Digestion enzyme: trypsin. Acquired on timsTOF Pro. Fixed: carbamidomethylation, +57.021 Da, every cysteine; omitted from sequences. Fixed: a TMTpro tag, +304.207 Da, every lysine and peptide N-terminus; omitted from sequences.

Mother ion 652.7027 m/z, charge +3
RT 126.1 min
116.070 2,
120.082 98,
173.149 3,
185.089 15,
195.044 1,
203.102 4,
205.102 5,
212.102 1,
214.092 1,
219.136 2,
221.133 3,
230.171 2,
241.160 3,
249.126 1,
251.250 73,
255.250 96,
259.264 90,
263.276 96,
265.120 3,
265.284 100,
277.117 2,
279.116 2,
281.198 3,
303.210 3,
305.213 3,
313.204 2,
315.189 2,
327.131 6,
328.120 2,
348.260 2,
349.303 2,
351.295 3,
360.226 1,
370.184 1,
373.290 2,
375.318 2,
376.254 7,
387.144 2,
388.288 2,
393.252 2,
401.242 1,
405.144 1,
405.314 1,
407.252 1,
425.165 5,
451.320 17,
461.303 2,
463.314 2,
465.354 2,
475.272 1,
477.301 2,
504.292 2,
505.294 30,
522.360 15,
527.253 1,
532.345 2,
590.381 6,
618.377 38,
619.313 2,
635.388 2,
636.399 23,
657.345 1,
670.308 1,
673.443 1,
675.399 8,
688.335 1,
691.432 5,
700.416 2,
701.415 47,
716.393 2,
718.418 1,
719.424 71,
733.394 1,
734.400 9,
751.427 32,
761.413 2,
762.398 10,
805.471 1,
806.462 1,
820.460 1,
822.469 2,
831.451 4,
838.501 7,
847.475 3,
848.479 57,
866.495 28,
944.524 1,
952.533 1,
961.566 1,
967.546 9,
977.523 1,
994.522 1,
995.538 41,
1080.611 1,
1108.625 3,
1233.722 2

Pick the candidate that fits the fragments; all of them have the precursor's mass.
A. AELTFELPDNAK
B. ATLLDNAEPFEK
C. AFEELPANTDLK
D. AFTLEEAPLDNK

Answer: A
How many b and y ions does each candidate match? 13 for A, 4 for B, 2 for C and 5 for D.

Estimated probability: 99%
Marked peaks:
  120.082 immonium F
  719.424 b4
  848.479 y5
  701.415 b4-H2O
  995.538 b6
  618.377 b3
  751.427 y4
  505.294 b2
  866.495 b5
  636.399 y3
  451.320 y1
  522.360 y2
  734.400 y4-NH3
  967.546 a6
  376.254 b1
  838.501 a5
  590.381 a3
  327.131 int(PDN)
  691.432 a4
  831.451 y5-NH3
  305.213 cleaved tag
  1108.625 b7
  477.301 a2
  277.117 int(FE)
  348.260 a1
  977.523 b6-H2O
  961.566 y6